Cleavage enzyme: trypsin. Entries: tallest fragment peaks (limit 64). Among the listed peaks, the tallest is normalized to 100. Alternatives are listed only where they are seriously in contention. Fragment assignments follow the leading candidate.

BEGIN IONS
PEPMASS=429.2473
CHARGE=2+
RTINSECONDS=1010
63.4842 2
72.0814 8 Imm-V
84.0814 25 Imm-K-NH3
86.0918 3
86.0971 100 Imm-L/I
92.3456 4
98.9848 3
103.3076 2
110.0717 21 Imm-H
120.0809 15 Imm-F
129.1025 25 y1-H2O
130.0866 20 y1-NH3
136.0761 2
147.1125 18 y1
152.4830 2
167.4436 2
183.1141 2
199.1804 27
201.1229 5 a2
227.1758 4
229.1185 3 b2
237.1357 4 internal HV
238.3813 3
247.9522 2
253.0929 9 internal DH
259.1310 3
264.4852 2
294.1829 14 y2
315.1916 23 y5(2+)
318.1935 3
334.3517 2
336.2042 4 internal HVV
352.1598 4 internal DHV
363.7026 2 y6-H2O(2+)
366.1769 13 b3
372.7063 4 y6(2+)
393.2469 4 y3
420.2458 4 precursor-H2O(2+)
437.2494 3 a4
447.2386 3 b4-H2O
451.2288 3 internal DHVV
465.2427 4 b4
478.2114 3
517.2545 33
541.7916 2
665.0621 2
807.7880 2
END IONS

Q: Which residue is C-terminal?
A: Lysine, K.

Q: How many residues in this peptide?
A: Residues: 7.

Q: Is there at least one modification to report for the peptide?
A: Modifications to report: none.

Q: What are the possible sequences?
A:
#1 LDHVVFK (prob. 0.99)

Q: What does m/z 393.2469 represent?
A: Identity of m/z 393.2469: y3 - the last 3 residues (VFK), charge 1+.